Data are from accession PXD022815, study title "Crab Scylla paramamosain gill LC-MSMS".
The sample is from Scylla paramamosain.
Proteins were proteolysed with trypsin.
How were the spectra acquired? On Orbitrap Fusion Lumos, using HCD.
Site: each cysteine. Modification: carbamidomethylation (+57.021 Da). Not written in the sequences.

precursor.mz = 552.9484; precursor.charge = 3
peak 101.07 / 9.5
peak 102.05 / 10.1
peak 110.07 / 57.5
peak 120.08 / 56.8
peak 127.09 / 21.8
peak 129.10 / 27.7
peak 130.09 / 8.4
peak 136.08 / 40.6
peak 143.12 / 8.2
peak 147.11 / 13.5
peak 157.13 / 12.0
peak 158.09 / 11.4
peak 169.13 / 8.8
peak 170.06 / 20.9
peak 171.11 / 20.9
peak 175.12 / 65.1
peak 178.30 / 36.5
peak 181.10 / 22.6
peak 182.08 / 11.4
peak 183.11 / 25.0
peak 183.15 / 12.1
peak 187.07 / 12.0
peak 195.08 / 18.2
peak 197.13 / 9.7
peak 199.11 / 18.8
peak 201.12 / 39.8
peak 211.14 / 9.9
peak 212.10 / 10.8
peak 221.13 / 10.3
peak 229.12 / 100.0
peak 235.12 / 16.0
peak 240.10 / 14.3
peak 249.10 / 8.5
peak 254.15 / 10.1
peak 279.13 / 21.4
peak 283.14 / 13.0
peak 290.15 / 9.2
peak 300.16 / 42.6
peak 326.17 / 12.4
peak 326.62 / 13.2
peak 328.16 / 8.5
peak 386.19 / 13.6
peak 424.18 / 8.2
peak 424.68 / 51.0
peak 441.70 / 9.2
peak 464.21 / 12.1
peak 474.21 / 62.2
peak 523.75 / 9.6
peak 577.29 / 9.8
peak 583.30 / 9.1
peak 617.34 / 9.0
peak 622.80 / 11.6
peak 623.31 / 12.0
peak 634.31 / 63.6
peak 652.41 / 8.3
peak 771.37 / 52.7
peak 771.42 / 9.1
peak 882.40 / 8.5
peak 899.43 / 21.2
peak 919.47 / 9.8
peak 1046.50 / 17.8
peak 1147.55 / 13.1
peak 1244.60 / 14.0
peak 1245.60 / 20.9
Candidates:
1. IDALPTFQHGLSSDR 0.99
Theoretical neutral mass: 1655.8267 Da; Precursor error: -2.0 ppm; Protein: Protein Skeletor (O3P69_010479, A0AAW0TX95); Position in protein: 325-339; Protein's organism: Scylla paramamosain; Order not shown by the fragments: I1-D2, S12-D14
Annotation: 175.12 -> y1, 464.21 -> y4, 577.29 -> y5, 634.31 -> y6, 771.37 -> y7, 386.19 -> y7^2+, 899.43 -> y8, 1046.50 -> y9, 523.75 -> y9^2+, 1147.55 -> y10, 1244.60 -> y11, 622.80 -> y11^2+, 229.12 -> b2, 300.16 -> b3, 158.09 -> y1-NH3, 882.40 -> y8-NH3, 441.70 -> y8-NH3^2+, 201.12 -> a2, 143.12 -> internal GL-CO, 171.11 -> internal GL, 181.10 -> internal PT-H2O, 183.15 -> internal LP-CO, 187.07 -> internal DA, 199.11 -> internal PT, 211.14 -> internal LP, 101.07 -> imm Q, 110.07 -> imm H, 120.08 -> imm F, 623.31 -> y11^2+ 13C, 1245.60 -> y11 13C